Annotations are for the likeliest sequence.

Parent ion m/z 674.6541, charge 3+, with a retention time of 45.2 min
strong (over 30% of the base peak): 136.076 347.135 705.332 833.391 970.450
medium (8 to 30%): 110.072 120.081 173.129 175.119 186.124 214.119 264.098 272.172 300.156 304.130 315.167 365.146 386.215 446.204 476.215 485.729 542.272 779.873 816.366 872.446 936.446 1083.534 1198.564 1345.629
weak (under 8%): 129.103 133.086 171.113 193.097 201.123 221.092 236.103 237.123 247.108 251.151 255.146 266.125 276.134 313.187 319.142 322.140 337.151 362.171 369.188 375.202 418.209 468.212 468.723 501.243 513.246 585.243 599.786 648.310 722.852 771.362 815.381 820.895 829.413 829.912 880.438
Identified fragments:
110.072	imm. H
120.081	imm. F
136.076	imm. Y
173.129	internal TV-CO
175.119	y1
186.124	internal VN-CO
201.123	internal TV
214.119	internal VN
236.103	a2
251.151	internal IH
255.146	y2-NH3
264.098	b2
266.125	internal HQ
272.172	y2
313.187	internal VNV
315.167	internal TVN
337.151	a3
347.135	b3-H2O
362.171	internal VFD
365.146	b3
369.188	y3-NH3
386.215	y3
446.204	b4-H2O
476.215	internal NVFD
485.729	y8^2
501.243	y4
513.246	internal FDIH
542.272	y9^2
599.786	y10^2
648.310	y5
705.332	y6
722.852	y12^2
771.362	y13-NH3^2
779.873	y13^2
815.381	y7-H2O
816.366	y7-NH3
820.895	y14-NH3^2
829.413	y14^2
829.912	y14^2+i
833.391	y7
970.450	y8
1083.534	y9
1198.564	y10
1345.629	y11
Possible peptides: {"[Carbamyl]-GYTVNVFDIHQGFDNPR": 0.85}
Mods: carbamylation on the N-terminus
Calculated monoisotopic mass: 2020.9391 Da
Share of listed intensity explained: 85%
Bonds covered: 15 of 16
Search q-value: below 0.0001
Source protein: Sterol-4-alpha-carboxylate 3-dehydrogenase, decarboxylating (Nsdhl, Q9R1J0)
Position in protein: 50-66
Organism: Mus musculus

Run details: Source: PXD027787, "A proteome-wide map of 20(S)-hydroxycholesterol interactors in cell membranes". The sample was obtained from Mus musculus. Recorded for this sample: strain: NIH3T3; material: cell lysate; extract: biotinylated 20(S)-hydroxycholesterol probe pulldown. Peptides were generated by digestion with trypsin. Fragmented using HCD.